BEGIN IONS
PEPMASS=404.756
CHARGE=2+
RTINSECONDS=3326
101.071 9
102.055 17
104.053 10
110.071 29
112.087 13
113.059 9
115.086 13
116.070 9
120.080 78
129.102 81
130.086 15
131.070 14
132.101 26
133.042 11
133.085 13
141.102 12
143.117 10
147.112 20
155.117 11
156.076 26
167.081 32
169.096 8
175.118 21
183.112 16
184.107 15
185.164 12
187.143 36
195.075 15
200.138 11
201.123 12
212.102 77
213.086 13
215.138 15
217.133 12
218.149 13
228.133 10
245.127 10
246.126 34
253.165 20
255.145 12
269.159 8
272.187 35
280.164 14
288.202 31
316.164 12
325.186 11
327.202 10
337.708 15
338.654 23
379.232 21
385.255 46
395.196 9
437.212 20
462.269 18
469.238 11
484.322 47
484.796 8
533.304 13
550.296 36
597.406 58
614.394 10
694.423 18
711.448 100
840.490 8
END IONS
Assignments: y1 at 116.070; y3 at 385.255; y4 at 484.322; y5 at 597.406; y6 at 711.448; b2 at 212.102; b3 at 325.186; y2-NH3 at 255.145; y6-NH3 at 694.423; b2-NH3 at 195.075; a2 at 184.107; internal-NLV at 327.202; immonium R-NH3 at 112.087
Candidates, best first:
* PNLVIRP [98%]
PTMs: none
Molecular formula: C37H65N11O9
Explained intensity: 31%
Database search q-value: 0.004
Source protein: Fructose-1,6-bisphosphatase class 2 (glpX, Q03224)
Protein positions: 315-321
Residues whose order the peaks leave open: I5-R6

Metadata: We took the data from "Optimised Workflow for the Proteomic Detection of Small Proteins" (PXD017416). Source organism: Bacillus subtilis subsp. subtilis str. 168. Conditions of this sample: strain: 168 trp+; material: cells (intracellular proteins); extract: Lys-C digest; method: Q Exactive, HCD. MS2 fragmentation method: HCD.